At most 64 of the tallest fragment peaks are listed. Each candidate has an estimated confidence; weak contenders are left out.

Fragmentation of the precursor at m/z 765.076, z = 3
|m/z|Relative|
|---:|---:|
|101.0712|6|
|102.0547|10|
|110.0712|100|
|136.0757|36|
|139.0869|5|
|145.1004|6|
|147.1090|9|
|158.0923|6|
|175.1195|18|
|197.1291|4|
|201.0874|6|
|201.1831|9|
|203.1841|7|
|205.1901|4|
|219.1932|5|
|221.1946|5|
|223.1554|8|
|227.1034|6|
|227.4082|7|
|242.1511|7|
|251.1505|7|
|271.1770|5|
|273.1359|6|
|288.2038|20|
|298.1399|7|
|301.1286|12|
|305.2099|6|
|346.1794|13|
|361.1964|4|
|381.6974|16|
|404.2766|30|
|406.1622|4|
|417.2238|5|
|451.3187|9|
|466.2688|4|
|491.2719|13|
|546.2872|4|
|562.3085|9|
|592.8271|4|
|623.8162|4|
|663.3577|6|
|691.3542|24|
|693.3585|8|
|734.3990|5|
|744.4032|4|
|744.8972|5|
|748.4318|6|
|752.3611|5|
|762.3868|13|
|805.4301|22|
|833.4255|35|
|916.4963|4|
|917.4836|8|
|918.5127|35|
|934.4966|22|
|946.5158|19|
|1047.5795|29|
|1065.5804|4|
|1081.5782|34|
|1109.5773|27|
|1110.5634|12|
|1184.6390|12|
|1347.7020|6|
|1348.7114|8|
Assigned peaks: 110.07 imm H, 136.08 imm Y, 833.43 b_5+, 918.51 a_6+, 1081.58 a_7+, 1047.58 y_8+, 1109.58 b_7+, 691.35 b_3+, 805.43 a_5+, 934.50 y_7+, 288.20 y_2+, 946.52 b_6+, 175.12 y_1+, 491.27 b_1+, 762.39 b_4+, 1184.64 y_9+, 301.13 internal YH, 102.05 imm E, 562.31 b_2+, 693.36 y_5+, 223.16 internal HL-CO, 917.48 y_7-NH3+, 1348.71 y_10+ M+1, 242.15 internal LQ, 251.15 internal HL, 1347.70 y_10+, 663.36 a_3+, 158.09 y_1-NH3+, 305.21 tag ion, 201.09 internal AE, 101.07 imm Q, 273.14 internal YH-CO, 271.18 y_2-NH3+, 734.40 a_4+, 916.50 y_7-H2O+, 546.29 y_4+, 744.40 b_10++, 623.82 b_8++, 406.16 internal FEE, 592.83 y_9++
Sequences that fit:
#1 [iTRAQ8plex]-E[Carbamidomethyl]AEAAIYHLQLFEELR (very likely, 90%)
Elemental formula: C97[13C]7H161N26[15N]O31; Explained intensity: 77%; Cleavages seen: 14 of 15; Protein: Pyruvate kinase (PKM, A0A452EU77); Taxon: Capra hircus; Neutral mass: 2292.206 Da

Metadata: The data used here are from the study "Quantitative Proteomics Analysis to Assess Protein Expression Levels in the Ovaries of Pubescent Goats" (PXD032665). The sample originates from Capra hircus. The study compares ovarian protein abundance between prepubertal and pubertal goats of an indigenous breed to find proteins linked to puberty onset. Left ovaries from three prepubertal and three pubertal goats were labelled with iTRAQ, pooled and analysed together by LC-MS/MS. Conditions of this sample: strain: Anhui white goat; material: ovary; itraq mix: prepubertal and pubertal ovaries. The digest was prepared with trypsin. The instrument used was Q Exactive HF.